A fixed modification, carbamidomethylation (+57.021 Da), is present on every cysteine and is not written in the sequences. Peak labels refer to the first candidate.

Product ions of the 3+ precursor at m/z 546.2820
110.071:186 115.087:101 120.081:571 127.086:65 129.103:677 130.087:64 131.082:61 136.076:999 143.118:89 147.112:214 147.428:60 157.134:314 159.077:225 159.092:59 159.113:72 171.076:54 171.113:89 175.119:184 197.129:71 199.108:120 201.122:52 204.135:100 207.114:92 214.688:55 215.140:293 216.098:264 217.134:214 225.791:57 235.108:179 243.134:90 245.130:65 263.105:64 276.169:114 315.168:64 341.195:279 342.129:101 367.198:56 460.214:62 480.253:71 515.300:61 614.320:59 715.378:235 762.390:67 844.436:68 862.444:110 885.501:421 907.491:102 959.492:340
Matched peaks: H immonium (110.071); F immonium (120.081); y1-H2O (129.103); y1-NH3 (130.087); a2 (131.082); Y immonium (136.076); int GL-CO (143.118); y1 (147.112); b2 (159.077); int GL (171.113); int LS (201.122); y2 (204.135); b3 (216.098); int PF-CO (217.134); int PF (245.130); int GGLS (315.168); y3 (341.195); y9^2 (480.253); y6 (614.320); y7 (715.378); y8-H2O (844.436); y8 (862.444); y9 (959.492)
Hits: {"TGGLSVYPFTSSVHGK": "99%"}
Modified residues: none
Elemental formula: C74H113N19O23
Calculated monoisotopic mass: 1635.8257 Da
Precursor error: -0.9 ppm
Intensity explained: 64%
Protein: Peptidase M16C associated domain-containing protein (A0A3Q7ESN3)
Protein's organism: Solanum lycopersicum
Neutral mass: 1635.824 Da

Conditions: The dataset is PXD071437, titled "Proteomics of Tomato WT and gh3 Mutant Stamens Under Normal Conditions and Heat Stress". Sample organism: Solanum lycopersicum. Proteomes of tomato Micro-Tom wild type and gh3 mutant stamens are compared. Stamens from 10 mm buds were sampled under normal conditions and after 5 days of heat stress. The design tests genotype and heat effects. Experimental condition: strain: Micro-Tom; material: stamens from 10 mm floral buds. The digesting enzyme was trypsin. MS/MS acquired on Q Exactive.